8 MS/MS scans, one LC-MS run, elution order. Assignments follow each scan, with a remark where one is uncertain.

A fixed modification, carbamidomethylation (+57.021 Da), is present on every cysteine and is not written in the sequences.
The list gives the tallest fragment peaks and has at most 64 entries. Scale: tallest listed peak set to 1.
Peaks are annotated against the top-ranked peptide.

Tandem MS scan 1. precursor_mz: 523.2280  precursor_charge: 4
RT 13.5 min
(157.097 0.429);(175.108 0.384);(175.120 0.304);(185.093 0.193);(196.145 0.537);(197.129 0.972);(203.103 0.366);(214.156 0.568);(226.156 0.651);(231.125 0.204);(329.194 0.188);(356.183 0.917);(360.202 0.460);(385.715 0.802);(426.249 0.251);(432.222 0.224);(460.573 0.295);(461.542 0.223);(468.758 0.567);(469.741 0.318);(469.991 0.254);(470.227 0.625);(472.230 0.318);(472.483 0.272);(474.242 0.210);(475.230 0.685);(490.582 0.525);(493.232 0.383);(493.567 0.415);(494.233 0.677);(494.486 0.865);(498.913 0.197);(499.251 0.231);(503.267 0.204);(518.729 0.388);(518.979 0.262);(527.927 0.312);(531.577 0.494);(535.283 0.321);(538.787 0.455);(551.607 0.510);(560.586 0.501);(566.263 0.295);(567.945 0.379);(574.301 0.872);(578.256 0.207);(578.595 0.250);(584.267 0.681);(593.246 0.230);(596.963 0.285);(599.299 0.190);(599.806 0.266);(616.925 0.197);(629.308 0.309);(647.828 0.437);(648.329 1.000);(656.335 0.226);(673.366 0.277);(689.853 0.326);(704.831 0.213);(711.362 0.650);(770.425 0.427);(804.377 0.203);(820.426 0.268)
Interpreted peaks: y1 (175.120) | y3 (360.202) | y4 (475.230) | y5 (574.301) | y6 (711.362) | y6^2+ (356.183) | y8^2+ (468.758) | y12^2+ (704.831) | y12^3+ (470.227) | y15^3+ (593.246) | y16^3+ (616.925) | y9-H3PO4^2+ (503.267) | y10-H3PO4^2+ (538.787) | b6-H3PO4 (584.267) | a2 (214.156) | p-H2O^4+ (518.729) | p-NH3^4+ (518.979)
Interpretation: QIASDS[Phospho]PHAS[Phospho]PKHVDANR
Certainty: more likely than not, 65%
Other contenders: QIAS[Phospho]DSPHAS[Phospho]PKHVDANR (less likely, 30%)

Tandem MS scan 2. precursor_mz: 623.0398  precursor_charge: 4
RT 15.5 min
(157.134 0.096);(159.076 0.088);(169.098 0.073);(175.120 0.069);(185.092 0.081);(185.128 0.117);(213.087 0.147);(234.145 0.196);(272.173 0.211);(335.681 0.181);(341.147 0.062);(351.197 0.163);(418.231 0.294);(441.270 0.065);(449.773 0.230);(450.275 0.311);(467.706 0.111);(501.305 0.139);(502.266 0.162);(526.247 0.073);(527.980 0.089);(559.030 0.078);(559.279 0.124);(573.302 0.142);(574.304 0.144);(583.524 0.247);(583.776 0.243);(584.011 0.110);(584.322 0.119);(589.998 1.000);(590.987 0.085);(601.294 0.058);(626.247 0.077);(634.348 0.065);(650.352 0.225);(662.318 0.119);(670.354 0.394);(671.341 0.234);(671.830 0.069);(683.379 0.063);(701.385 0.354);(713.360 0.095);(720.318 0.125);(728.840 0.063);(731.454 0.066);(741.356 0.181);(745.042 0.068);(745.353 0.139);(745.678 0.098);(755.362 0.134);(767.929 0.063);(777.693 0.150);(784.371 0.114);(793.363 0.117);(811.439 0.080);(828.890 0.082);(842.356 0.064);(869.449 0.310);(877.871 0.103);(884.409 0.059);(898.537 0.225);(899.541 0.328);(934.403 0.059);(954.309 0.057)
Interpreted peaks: y2 (234.145) | y4 (418.231) | y7 (701.385) | y7^2+ (351.197) | y13^2+ (650.352) | y21^3+ (745.353) | y22^3+ (777.693) | y22^4+ (583.524) | b2 (159.076) | y7-H2O (683.379) | b18-H2O^2+ (934.403) | y22^4+ iso1 (583.776)
Interpretation: ASPDQNASTHT[Phospho]PQSSAKPSVPSSK
Certainty: less likely, 30%
Other contenders: ASPDQNAS[Phospho]THTPQSSAKPSVPSSK (less likely, 30%); ASPDQNAST[Phospho]HTPQSSAKPSVPSSK (less likely, 10%); AS[Phospho]PDQNASTHTPQSSAKPSVPSSK (less likely, 10%)

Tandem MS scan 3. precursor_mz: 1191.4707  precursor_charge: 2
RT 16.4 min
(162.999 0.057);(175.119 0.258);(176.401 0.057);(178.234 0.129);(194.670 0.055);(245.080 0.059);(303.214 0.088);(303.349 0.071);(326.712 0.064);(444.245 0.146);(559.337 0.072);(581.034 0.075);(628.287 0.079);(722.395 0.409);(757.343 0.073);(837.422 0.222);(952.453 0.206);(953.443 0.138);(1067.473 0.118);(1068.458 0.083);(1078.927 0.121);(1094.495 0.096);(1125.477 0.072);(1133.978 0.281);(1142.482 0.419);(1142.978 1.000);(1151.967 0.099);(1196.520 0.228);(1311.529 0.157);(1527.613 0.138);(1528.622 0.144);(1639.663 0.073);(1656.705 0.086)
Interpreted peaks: y1 (175.119) | y2 (303.214) | y4 (559.337) | y5 (722.395) | y6 (837.422) | y7 (952.453) | y8 (1067.473) | y9 (1196.520) | y12 (1527.613) | b4 (444.245) | b7-H3PO4 (757.343) | p-H3PO4^2+ (1142.482) | p-H3PO4^2+ iso1 (1142.978) | y12 iso1 (1528.622)
Interpretation: KSLDS[Phospho]DESEDEDDDYQQKR
Certainty: highly likely, 95%
Modifications: phosphorylation on S5
Monoisotopic mass: 2380.9180 Da

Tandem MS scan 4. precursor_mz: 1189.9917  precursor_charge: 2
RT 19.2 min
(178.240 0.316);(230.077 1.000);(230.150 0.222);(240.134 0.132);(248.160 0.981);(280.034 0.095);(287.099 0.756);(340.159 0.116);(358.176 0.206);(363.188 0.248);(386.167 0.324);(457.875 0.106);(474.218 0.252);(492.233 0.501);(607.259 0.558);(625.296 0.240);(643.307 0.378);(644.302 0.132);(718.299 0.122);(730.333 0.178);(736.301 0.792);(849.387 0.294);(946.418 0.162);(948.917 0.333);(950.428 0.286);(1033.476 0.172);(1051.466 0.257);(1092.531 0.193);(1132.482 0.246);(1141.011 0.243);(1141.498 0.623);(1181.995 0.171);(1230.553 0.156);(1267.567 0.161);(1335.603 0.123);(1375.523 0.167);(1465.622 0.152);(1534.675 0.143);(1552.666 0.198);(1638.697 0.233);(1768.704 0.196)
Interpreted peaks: y2 (248.160) | y3 (363.188) | y4 (492.233) | y5 (607.259) | y6 (736.301) | y7 (849.387) | y8 (950.428) | b2 (230.077) | b3 (287.099) | b4 (386.167) | b6 (643.307) | b7 (730.333) | b9 (946.418) | y2-H2O (230.150) | y4-H2O (474.218) | y6-H2O (718.299) | y9-H2O (1033.476) | y12-H3PO4 (1335.603) | y15-H3PO4 (1638.697) | b6-H2O (625.296) | a4 (358.176) | p-H3PO4^2+ (1141.011)
Interpretation: NDGVKESSES[Phospho]TNTTIEDEDTK
Certainty: about even, 50%
Other contenders: NDGVKESSEST[Phospho]NTTIEDEDTK (less likely, 25%); NDGVKESSESTNT[Phospho]TIEDEDTK (less likely, 15%)

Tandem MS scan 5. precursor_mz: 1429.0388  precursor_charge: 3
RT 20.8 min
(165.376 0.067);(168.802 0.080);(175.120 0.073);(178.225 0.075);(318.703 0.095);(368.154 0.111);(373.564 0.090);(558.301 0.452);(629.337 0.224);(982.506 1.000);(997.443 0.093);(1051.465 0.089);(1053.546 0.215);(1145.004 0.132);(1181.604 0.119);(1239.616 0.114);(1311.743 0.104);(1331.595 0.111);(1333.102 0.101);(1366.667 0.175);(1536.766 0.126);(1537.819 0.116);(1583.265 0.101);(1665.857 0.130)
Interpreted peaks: y1 (175.120) | y5 (558.301) | y6 (629.337) | y9 (982.506) | y10 (1053.546) | y11 (1181.604) | b12 (1239.616)
Interpretation: QTPSGTASRQPQTQQQQQQQQQQQGLGQQAPQQAPSQAR
Certainty: about even, 60%

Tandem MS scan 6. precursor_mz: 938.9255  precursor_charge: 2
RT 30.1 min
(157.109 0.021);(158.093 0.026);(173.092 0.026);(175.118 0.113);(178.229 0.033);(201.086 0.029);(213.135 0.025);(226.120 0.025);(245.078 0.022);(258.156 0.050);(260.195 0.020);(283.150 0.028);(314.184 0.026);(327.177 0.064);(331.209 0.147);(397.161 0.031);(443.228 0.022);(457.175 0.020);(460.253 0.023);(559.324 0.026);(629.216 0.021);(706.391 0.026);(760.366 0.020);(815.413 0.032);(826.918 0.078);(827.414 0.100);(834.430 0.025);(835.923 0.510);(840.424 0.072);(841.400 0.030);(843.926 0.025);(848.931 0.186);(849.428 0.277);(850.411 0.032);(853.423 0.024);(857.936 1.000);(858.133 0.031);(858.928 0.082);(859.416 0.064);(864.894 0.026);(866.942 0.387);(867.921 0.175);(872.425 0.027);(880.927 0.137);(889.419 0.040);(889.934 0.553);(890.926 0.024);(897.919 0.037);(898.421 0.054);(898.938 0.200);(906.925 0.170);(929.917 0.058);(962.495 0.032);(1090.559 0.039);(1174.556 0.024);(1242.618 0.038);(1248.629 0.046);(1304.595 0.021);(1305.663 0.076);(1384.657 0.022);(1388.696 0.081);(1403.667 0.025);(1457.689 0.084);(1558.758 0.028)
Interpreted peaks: y1 (175.118) | y3 (331.209) | y4 (460.253) | y5 (559.324) | y6 (706.391) | y8 (962.495) | y9 (1090.559) | y11 (1248.629) | y12 (1305.663) | b2 (258.156) | b5 (629.216) | y1-H2O (157.109) | y1-NH3 (158.093) | y3-NH3 (314.184) | y4-NH3 (443.228) | y13-CH4SO (1388.696) | b3-H3PO4 (327.177) | a3 (397.161) | p-H3PO4^2+ (889.934) | p-CH4SO^2+ (906.925) | p-H2O^2+ (929.917)
Interpretation: RTS[Phospho]M[Oxidation]GGTQQQFVEGVR
Certainty: highly likely, 95%
Other contenders: RT[Phospho]SM[Oxidation]GGTQQQFVEGVR (less likely, 5%)
Modifications: phosphorylation on S3 and oxidation on M4
Monoisotopic mass: 1875.8299 Da

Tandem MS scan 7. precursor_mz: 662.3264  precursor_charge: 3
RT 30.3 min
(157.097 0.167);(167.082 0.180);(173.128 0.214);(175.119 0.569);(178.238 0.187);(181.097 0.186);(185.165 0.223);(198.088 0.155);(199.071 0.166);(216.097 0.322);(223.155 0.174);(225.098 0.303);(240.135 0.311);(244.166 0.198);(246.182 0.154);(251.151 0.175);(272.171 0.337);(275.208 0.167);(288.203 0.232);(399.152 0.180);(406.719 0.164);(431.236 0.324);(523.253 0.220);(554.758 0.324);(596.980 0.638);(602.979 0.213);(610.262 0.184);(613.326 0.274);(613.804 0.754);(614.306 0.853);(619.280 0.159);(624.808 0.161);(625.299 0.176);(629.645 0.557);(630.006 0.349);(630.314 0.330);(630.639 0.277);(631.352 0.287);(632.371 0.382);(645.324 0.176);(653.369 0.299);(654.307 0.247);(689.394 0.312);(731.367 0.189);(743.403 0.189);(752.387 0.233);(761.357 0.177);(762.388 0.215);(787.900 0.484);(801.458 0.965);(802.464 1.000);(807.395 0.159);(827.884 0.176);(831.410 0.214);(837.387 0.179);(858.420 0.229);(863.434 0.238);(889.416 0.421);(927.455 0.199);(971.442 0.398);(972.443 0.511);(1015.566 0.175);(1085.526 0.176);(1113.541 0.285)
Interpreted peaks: y1 (175.119) | y6 (689.394) | y7 (802.464) | b2-H3PO4 (167.082) | b12-H3PO4 (1085.526)
Interpretation: S[Phospho]PTSSVATPSSTISTPTKR
Certainty: about even, 50%

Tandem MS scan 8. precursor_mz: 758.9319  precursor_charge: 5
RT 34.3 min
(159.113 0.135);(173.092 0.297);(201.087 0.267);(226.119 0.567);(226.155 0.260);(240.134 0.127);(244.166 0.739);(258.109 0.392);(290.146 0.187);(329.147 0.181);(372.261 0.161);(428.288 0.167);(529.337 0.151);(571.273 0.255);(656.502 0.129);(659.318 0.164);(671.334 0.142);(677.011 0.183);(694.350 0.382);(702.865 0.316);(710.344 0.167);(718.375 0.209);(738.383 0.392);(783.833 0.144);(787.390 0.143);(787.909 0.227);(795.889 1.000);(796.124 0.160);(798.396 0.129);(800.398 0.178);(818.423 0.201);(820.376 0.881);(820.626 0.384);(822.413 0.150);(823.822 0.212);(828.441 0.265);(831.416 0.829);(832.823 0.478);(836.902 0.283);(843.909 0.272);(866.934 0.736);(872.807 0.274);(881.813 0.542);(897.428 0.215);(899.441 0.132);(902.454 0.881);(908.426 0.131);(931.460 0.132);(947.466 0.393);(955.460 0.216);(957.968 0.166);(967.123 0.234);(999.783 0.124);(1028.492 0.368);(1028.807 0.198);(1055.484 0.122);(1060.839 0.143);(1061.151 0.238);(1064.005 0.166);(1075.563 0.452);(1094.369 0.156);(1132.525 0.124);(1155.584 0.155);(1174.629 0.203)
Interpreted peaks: y2 (244.166) | y3 (372.261) | y7 (818.423) | y8 (947.466) | y9 (1075.563) | y10 (1174.629) | y12^2+ (702.865) | y13^2+ (738.383) | y14^2+ (795.889) | y15^2+ (831.416) | y16^2+ (866.934) | y17^2+ (902.454) | y19^3+ (677.011) | b2 (201.087) | b3 (258.109) | b4 (329.147) | b16^2+ (881.813) | y2-H2O (226.155) | y12-NH3^2+ (694.350) | y14-NH3^2+ (787.390) | y15-H2O^2+ (822.413) | y18-NH3^2+ (957.968) | b11-H3PO4 (1094.369) | b16-H3PO4^2+ (832.823) | b16-H2O^2+ (872.807) | a2 (173.092) | int PQ (226.119) | int PKESE (571.273)
Interpretation: AEGAGT[Phospho]EEEGT[Phospho]PKESEPQAAADATEVKESTEEKPK
Certainty: more likely than not, 65%
Other contenders: AEGAGTEEEGT[Phospho]PKES[Phospho]EPQAAADATEVKESTEEKPK (less likely, 25%); AEGAGT[Phospho]EEEGTPKES[Phospho]EPQAAADATEVKESTEEKPK (less likely, 10%)

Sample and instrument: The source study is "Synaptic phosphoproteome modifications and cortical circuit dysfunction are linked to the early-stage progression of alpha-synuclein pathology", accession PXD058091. Species of origin: Mus musculus. Cortex homogenized in ammonium bicarbonate with inhibitors, acetone precipitated, reduced/alkylated (iodoethanol), barocycler trypsin digestion, C18 desalting, PolyMAC phosphopeptide enrichment; nanoLC C18 160-min gradient, Orbitrap Fusion Lumos DDA HCD. Recorded for this sample: strain: C57; material: sensorimotor cortex homogenate; treatment: monomeric alpha-synuclein (control); time: 3 months post-injection; extract: phosphopeptide enrichment (PolyMAC). Protein digestion was performed with trypsin. Spectra were acquired by HCD fragmentation; the instrument was Orbitrap Fusion Lumos.